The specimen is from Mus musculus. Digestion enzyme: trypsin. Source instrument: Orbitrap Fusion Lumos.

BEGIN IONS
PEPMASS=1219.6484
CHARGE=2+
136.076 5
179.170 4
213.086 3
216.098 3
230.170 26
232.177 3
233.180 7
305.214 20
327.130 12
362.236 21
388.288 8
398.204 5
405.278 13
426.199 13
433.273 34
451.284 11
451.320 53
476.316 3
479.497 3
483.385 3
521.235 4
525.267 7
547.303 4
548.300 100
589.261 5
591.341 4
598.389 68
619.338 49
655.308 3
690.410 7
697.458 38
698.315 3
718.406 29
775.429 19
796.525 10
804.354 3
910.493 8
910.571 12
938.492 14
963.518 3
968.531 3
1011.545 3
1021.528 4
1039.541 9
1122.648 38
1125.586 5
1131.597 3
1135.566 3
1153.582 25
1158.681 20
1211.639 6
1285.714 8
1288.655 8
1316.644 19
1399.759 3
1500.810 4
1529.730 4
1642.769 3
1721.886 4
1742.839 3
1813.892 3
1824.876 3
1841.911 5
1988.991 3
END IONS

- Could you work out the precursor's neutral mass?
  The neutral mass is 2437.282 Da, from (m/z − 1.00728) × 2.

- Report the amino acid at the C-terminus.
  K, lysine.

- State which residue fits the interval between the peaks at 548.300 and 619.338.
  They sit 71.038 apart, and that matches alanine (A) (residue mass 71.037).

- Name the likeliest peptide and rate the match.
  {"[TMTpro]-GAN[Deamidated]AVGYTNYPDNVVFK[TMTpro]": "99%"}

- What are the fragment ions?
  136.076 (Y immonium), 213.086 (PD internal), 216.098 (TN internal), 305.214 (intact tag), 327.130 (PDN internal), 362.236 (b1), 405.278 (a2), 426.199 (PDNV internal), 433.273 (b2), 451.320 (y1), 525.267 (PDNVV internal), 548.300 (b3), 591.341 (a4), 598.389 (y2), 619.338 (b4), 690.410 (a5), 697.458 (y3), 718.406 (b5), 775.429 (b6), 796.525 (y4), 910.493 (a7), 910.571 (y5), 938.492 (b7), 1011.545 (a8), 1021.528 (b8-18), 1039.541 (b8), 1122.648 (y7), 1125.586 (a9), 1135.566 (b9-18), 1153.582 (b9), 1285.714 (y8), 1288.655 (a10), 1316.644 (b10), 1399.759 (y9), 1500.810 (y10), 1642.769 (b13), 1988.991 (y15-17)

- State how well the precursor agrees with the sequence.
  Calculated m/z: 1219.6460; error: +2.0 ppm.

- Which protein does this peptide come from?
  Pyruvate carboxylase, mitochondrial (Pc, Q05920), residues 645 to 661; number of other genes with the same peptide: 1.

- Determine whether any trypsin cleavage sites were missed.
  There are none.

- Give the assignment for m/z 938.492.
  The signal at m/z 938.492 corresponds to b7, namely the first 7 residues (GANAVGY), charge 1+.